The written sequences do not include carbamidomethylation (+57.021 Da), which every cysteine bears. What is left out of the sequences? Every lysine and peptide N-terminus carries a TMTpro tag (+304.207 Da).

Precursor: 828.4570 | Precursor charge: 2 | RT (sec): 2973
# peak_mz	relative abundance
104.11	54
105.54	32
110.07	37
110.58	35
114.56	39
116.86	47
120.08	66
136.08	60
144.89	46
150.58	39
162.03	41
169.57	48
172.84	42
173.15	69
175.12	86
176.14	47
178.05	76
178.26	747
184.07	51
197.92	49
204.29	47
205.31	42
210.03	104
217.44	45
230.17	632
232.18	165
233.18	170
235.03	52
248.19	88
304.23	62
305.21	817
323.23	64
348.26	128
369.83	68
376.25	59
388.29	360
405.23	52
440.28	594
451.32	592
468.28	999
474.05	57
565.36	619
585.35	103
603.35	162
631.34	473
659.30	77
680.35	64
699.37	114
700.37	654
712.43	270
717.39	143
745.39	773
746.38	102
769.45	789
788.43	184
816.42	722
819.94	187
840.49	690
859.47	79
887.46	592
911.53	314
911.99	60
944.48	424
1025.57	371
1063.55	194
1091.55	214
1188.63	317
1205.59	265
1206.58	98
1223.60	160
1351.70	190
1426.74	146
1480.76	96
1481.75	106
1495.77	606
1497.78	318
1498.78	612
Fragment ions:
b1: 468.28
tag ion: 305.21
y4: 769.45
b3: 745.39
b4: 816.42
y5: 840.49
y2: 565.36
a1: 440.28
b5: 887.46
y1: 451.32
b2: 631.34
b6: 944.48
y7: 1025.57
y8: 1188.63
y6: 911.53
y3: 712.43
b8: 1205.59
b7: 1091.55
a7: 1063.55
parent-NH3(2+): 819.94
a4: 788.43
a2: 603.35
a3: 717.39
a5: 859.47
imm(F): 120.08
imm(Y): 136.08
Top hit: YYNAAGFNK, probability 99%
Mods: only the fixed ones | Precursor error: +1.8 ppm | Bonds covered: 8 of 8 | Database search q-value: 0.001 | Protein: Cytochrome b-c1 complex subunit 7 (Uqcrb, Q9D855) | Species: Mus musculus | Termini: one end was not made by the enzyme | Order not fixed by the main ion series: none

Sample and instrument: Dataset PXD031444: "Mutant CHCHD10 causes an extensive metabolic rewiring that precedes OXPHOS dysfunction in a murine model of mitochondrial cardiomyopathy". Species of origin: Mus musculus. The sample: material: heart. The proteins underwent trypsin digestion. For these measurements the instrument was Orbitrap Fusion Lumos and fragmentation was done by HCD.